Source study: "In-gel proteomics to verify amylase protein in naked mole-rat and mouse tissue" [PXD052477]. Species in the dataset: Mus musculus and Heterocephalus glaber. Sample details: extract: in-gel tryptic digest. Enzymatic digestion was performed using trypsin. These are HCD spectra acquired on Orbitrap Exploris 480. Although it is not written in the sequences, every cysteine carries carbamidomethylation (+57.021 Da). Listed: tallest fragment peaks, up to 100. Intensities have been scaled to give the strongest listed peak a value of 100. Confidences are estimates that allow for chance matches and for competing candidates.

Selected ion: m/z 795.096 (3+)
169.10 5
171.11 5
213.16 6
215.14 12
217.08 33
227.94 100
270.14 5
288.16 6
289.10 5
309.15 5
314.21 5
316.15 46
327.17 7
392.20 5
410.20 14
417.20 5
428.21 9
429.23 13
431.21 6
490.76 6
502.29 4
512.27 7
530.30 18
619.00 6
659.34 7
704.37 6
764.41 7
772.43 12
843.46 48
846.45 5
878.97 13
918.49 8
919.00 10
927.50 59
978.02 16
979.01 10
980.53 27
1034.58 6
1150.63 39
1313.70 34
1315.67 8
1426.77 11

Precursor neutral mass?
2382.266 Da; that is (m/z − 1.00728) times 3.

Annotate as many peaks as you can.
ion	m/z
internal PA	169.10
internal GL	171.11
internal VL	213.16
internal LT	215.14
b2	217.08
internal TPA	270.14
a3	288.16
internal VLT	314.21
b3	316.15
internal TPAG	327.17
internal LEQG	428.21
b4	429.23
y9^2	490.76
b5-H2O	512.27
y5	530.30
y6	659.34
y14^2	764.41
y7	772.43
y8	843.46
y17^2	878.97
b18-H2O^2	918.49
y18-NH3^2	919.00
b18^2	927.50
y19^2	978.02
y9	980.53
y20^2	1034.58
y11	1150.63
y12	1313.70
y13	1426.77

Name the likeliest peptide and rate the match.
* TDVLTPAGTTIYGLHALEQGGLR [0.99]

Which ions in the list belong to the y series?
y5, y6, y7, y8, y9, y11, y12, y13, y14, y17, y19 and y20.

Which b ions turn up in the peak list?
b2, b3, b4 and b18.

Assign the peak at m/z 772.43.
The ion y7 gives the peak at m/z 772.43; it corresponds to the last 7 residues (LEQGGLR), charge 1+.